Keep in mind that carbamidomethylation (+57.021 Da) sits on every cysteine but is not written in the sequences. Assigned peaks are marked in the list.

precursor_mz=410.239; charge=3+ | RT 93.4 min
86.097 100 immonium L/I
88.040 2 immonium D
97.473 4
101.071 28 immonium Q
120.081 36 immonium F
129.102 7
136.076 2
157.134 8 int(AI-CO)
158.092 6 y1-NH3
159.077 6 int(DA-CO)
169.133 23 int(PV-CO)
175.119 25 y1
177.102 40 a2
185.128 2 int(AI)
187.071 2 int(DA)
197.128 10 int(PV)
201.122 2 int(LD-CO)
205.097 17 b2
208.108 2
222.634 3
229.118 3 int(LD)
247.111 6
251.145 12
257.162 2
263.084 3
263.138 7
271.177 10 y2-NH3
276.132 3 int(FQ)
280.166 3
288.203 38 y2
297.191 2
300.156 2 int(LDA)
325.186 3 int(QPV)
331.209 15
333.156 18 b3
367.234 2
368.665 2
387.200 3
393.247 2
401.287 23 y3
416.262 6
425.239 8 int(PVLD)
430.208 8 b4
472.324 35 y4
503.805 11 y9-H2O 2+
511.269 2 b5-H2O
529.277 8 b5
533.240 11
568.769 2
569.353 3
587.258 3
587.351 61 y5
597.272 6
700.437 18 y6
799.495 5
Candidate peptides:
#1 GFQPVLDAIIR (50%)
#2 GFQPVIDAIIR (50%)

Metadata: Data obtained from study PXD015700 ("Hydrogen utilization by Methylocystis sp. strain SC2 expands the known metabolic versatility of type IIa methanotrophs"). The biological material was derived from Methylocystis hydrogenophila. Experimental condition: strain: SC2; material: cells. The digest was prepared with trypsin. MS used: Q Exactive.